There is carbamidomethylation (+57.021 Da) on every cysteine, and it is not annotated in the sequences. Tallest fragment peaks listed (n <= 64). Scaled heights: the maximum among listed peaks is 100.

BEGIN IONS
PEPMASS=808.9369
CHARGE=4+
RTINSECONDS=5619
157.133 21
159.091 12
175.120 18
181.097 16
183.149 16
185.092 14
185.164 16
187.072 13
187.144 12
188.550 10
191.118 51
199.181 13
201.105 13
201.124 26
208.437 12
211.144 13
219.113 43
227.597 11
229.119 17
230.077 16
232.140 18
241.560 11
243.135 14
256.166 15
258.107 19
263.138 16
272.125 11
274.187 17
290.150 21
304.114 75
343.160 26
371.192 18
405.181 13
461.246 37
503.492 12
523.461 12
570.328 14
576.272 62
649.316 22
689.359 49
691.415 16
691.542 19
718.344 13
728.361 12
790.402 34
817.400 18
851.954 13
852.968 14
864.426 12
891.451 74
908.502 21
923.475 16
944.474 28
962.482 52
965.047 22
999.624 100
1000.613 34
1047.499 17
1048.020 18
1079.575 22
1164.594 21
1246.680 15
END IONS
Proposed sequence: ISEEILGERHPQTIVLLNDLATTLDTQGR
Confidence: firm, 99%
Modifications: none | Elemental formula: C139H234N40O48 | Calculated monoisotopic mass: 3231.7099 Da | Share of listed intensity explained: 36% | Bonds covered: 14 of 28 | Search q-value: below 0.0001 | Taxon: Bos taurus
Explained peaks:
y(1) 175.120
y(2) 232.140
y(4) 461.246
y(5) 576.272
y(6) 689.359
y(7) 790.402
y(8) 891.451
y(9) 962.482
b(2) 201.124
b(10) 1164.594
b(15)++ 851.954
b(16)++ 908.502
b(17)++ 965.047
b(19)++ 1079.575
y(9)-H2O 944.474
LND internal 343.160

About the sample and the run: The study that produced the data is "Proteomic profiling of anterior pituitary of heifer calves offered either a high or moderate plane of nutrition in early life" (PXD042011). Sample origin: Bos taurus. Sample details: material: anterior pituitary; time: 21 weeks of age. Proteins were digested with trypsin. Instrument: Q Exactive HF, HCD.